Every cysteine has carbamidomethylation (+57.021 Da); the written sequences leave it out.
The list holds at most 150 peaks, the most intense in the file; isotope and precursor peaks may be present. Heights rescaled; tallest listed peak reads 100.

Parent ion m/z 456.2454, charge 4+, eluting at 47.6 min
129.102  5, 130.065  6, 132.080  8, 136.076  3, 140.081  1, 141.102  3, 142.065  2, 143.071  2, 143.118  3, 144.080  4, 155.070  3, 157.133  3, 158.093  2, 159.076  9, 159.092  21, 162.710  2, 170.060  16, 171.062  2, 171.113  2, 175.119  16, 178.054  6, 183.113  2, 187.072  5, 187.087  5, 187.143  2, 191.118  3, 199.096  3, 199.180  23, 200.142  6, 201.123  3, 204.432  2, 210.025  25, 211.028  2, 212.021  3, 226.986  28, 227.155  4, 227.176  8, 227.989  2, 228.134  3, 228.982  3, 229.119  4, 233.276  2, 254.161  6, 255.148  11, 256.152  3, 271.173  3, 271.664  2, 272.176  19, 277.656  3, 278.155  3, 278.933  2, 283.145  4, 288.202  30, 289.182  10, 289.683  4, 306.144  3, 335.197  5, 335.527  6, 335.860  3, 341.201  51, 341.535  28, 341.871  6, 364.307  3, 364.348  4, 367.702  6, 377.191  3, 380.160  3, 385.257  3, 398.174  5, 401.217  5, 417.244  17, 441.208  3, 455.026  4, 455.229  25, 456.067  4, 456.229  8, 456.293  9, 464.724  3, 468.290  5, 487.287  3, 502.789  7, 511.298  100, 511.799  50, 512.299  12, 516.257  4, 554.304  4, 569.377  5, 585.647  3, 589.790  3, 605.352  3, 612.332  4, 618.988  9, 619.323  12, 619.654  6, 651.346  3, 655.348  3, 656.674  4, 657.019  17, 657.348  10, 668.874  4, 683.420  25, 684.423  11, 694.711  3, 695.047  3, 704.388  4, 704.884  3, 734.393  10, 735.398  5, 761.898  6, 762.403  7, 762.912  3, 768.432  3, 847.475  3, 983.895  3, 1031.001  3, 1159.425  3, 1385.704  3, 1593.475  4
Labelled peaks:
y1+ +R 175.12
y2+ +I 288.20
y3+ +E 417.24
y4+ +H 554.30
y4++ 277.66
y5+ +T 655.35
y6+ +I 768.43
y8++ +PR 511.30
y8+++ 341.20
y10++ +SD 612.33
y11++ +L 668.87
y12++ +A 704.39
y13++ +D 761.90
y1-NH3+ 158.09
y2-NH3+ 271.17
y8-NH3++ 502.79
a2+ 272.18
int(DA-CO) 159.08
int(LS-H2O) 183.11
int(DA) 187.07
int(LS) 201.12
int(ID) 229.12
int(PR) 254.16
int(PRIT) 468.29
int(PRITH) 605.35
int(PRITHE) 734.39
Imm-W 159.09
y8+++ M+1 341.54
y8+++ M+2 341.87
y8++ M+1 511.80
y8++ M+2 512.30
y12++ M+1 704.88
int(PRITHE) M+1 735.40
y13++ M+1 762.40
Suggested sequence: WIDALSDPRITHEIR
Confidence: 0.99
Also possible: none found
Elemental formula: C81H128N24O24
Monoisotopic mass: 1820.9533 Da
Error: -0.5 ppm
Explained intensity: 49%
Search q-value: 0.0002
Measured neutral mass: 1820.952 Da
Order not shown by the fragments: W1-I2, S6-D7, P8-R9

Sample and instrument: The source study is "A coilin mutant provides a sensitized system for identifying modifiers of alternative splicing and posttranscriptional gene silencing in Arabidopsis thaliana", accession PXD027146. The analysed material came from Arabidopsis thaliana. Experimental condition: strain: Col-0; material: seedlings; time: 2 weeks old. Protein digestion was performed with trypsin. Fragment spectra were generated by HCD and measured on Q Exactive.